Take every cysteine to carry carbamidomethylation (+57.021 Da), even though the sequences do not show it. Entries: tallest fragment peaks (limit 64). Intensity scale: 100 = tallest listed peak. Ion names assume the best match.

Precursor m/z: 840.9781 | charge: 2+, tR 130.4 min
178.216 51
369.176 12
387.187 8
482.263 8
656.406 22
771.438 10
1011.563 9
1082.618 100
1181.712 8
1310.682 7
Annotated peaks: y6 656.41, y7 771.44, y10 1082.62, b4 387.19, b4-H2O 369.18, b5-H2O 482.26
Likeliest peptide: GDITLVPTIN[Deamidated]GTLPIR
Chance of being right: 0.90
Formula: C75H129N19O24
Theoretical neutral mass: 1679.9458 Da
Mass error: -2.5 ppm
Share of listed intensity explained: 68%
Bonds covered: 4 of 15
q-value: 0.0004
Protein: Protocadherin-18 (PCDH18, Q9HCL0)
Protein positions: 757-772

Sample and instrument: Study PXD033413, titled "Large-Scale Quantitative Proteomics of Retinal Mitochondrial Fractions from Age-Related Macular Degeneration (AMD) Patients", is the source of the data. This sample is of Homo sapiens origin. The proteins were cleaved with trypsin. Measured on Orbitrap Fusion Lumos.